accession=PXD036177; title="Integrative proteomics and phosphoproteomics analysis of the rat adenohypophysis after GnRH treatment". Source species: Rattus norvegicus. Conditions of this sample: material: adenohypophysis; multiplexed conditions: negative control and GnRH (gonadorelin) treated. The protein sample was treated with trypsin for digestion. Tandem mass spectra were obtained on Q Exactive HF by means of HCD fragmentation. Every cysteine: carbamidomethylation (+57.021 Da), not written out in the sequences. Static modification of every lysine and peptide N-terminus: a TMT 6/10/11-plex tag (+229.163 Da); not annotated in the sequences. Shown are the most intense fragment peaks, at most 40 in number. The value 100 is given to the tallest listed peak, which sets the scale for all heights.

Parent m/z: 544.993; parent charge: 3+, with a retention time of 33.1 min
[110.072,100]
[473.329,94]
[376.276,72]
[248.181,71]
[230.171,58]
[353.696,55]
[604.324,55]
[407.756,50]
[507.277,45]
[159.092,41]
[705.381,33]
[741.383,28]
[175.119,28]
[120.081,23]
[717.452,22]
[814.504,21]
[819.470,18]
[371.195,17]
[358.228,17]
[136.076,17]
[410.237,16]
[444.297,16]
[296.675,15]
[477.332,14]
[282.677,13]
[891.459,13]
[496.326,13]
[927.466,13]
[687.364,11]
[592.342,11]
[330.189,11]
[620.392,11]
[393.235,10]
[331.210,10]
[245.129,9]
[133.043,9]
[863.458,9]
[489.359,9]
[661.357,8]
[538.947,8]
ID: QPHNLPPFPK, very strong
Mods: only the fixed ones | Theoretical neutral mass: 1631.9553 Da | Share of listed intensity explained: 54% | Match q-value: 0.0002
Peak labels: 110.072 imm H, 120.081 imm F, 230.171 whole tag, 245.129 int. PF, 296.675 b3++, 353.696 b4++, 358.228 b1+, 376.276 y1+, 407.756 y5++, 410.237 b5++, 473.329 y2+, 592.342 b3+, 620.392 y3+, 717.452 y4+, 814.504 y5+, 819.470 b5+